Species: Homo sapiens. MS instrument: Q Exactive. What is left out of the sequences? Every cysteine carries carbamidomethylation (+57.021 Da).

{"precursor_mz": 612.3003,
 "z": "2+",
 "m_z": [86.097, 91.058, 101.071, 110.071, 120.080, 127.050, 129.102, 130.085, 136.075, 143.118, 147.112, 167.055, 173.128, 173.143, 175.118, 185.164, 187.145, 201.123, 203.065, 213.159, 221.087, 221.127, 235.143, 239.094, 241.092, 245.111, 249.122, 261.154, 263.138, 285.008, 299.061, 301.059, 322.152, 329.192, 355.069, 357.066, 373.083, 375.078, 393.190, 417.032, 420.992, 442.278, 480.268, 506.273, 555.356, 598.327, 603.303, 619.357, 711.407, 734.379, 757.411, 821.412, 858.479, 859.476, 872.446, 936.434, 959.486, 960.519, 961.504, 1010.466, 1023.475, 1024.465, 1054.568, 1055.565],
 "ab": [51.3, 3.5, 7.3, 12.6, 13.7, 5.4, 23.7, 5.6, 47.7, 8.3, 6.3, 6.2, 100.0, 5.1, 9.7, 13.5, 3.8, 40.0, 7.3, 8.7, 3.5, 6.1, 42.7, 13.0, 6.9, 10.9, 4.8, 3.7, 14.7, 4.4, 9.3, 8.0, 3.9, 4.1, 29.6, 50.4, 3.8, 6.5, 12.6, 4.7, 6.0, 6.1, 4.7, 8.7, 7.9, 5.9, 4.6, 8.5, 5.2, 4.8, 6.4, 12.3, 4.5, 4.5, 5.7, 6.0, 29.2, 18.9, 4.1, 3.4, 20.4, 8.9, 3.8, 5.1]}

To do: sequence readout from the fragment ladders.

The 2+ precursor at m/z 612.3003 corresponds to a neutral mass of 1222.586 Da.

Stepping through the y ions from the C-terminus, beginning from water plus a proton (19.018):
y1 175.118: +156.100 = R
y2 322.152: +147.034 = M(+15.99)
y3 393.190: +71.038 = A
y4 506.273: +113.083 = L/I
y5 619.357: +113.084 = L/I
y6 734.379: +115.022 = D
y7 821.412: +87.033 = S
y8 936.434: +115.022 = D
y9 1023.475: +87.041 = S
From the final y ion to the full peptide (MH+): 200.12 = a gap that could be L/I + S, or T + V

The steps fix [200.12]SDSDLLAM[Oxidation]R, where a mass stands for residues that they leave open. L stands for leucine or isoleucine, which have the same mass.

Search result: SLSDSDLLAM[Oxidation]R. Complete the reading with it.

SL accounts for the 200.12 gap (calc. 200.116).
Calculated mass 1222.586 Da; observed 1222.586 Da.

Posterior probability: 99%
Peaks accounted for:
175.12 y(1)+
322.15 y(2)+
393.19 y(3)+
506.27 y(4)+
619.36 y(5)+
734.38 y(6)+
821.41 y(7)+
936.43 y(8)+
1023.48 y(9)+
201.12 b(2)+
329.19 y(3)-CH4SO+
442.28 y(4)-CH4SO+
555.36 y(5)-CH4SO+
757.41 y(7)-CH4SO+
872.45 y(8)-CH4SO+
959.49 y(9)-CH4SO+
173.13 a(2)+
86.10 imm L/I
1024.47 y(9)+ isotope